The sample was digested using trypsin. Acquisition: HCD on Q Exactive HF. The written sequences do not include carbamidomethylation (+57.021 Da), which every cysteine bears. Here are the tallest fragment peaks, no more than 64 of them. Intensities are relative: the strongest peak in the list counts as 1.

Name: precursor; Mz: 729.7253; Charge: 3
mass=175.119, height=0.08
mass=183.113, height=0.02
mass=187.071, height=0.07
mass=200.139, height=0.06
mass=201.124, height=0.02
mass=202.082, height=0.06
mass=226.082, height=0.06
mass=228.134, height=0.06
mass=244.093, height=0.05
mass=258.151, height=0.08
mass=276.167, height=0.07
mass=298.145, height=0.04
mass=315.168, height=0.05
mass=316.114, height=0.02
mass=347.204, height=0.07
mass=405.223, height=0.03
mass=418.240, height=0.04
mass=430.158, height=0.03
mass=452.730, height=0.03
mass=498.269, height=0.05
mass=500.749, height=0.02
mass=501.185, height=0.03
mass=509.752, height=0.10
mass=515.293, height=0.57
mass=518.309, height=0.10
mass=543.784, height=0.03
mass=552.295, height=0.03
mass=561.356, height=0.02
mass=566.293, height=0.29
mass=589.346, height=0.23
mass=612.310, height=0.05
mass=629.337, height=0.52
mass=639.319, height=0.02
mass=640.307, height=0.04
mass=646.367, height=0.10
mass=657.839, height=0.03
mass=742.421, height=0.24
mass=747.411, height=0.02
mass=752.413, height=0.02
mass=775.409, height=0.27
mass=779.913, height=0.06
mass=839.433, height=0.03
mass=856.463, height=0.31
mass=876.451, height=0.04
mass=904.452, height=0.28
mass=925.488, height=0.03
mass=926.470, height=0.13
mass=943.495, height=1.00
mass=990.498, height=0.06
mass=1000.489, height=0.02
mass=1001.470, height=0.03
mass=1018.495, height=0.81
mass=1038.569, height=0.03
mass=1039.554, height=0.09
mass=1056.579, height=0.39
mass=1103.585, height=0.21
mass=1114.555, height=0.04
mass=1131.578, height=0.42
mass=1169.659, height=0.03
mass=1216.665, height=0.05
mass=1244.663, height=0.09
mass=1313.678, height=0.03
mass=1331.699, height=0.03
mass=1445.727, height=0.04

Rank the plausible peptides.
RTFLAGEENLLSNLNPAATR, confident, 99%

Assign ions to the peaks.
943.50 y9, 1018.50 b9, 515.29 y5, 629.34 y6, 1131.58 b10, 1056.58 y10, 856.46 y8, 566.29 b10 2+, 904.45 b8, 775.41 b7, 742.42 y7, 589.35 b5, 1103.59 a10, 926.47 y9-NH3, 518.31 b4, 509.75 b9 2+, 646.37 b6, 1244.66 b11, 1039.55 y10-NH3, 175.12 y1, 276.17 y2, 187.07 int(GE), 347.20 y3, 779.91 b14 2+, 202.08 int(SN), 990.50 a9, 200.14 int(NL-CO), 226.08 int(EN-H2O), 228.13 int(NL), 244.09 int(EN), 612.31 y6-NH3, 1216.67 a11, 498.27 y5-NH3, 315.17 y6 2+, 1445.73 b13, 418.24 y4, 1114.56 b10-NH3, 876.45 b16-H2O 2+, 452.73 b8 2+, 1331.70 b12, 925.49 y9-H2O, 1169.66 y11, 1001.47 b9-NH3, 430.16 int(GEEN), 839.43 y8-NH3, 405.22 b3, 1038.57 y10-H2O, 657.84 b12-NH3 2+, 1313.68 b12-H2O, 316.11 int(GEE), 201.12 int(LS), 500.75 b9-H2O 2+, 1000.49 b9-H2O, 183.11 int(LS-H2O), 747.41 a7

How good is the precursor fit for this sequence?
The calculated value is m/z 729.7221, and the resulting error is +4.4 ppm.

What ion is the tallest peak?
Ion y9 is the peak at m/z 943.495: the last 9 residues (SNLNPAATR), charge 1+.